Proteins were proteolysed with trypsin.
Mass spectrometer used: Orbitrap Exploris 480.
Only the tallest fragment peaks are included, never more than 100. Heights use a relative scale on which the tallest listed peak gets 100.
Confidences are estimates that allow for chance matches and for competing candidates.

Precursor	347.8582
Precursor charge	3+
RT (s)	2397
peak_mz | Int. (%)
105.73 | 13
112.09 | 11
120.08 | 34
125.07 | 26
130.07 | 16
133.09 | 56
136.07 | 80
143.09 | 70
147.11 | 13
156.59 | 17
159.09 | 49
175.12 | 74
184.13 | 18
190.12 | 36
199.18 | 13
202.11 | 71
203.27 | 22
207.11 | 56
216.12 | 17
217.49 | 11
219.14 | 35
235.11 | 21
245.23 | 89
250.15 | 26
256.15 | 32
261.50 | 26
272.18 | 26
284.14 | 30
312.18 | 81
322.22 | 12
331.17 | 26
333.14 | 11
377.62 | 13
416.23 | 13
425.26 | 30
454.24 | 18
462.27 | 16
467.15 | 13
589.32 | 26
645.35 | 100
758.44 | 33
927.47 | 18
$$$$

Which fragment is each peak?
112.09: imm R-17; 156.59: y2^2; 159.09: imm W; 175.12: y1; 256.15: a2; 284.14: b2; 312.18: y2; 425.26: y3; 454.24: b4; 645.35: y5; 758.44: y6; 927.47: y7-17

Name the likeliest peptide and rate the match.
PWLGYIHR
P(correct): 99%
Other possibilities: none close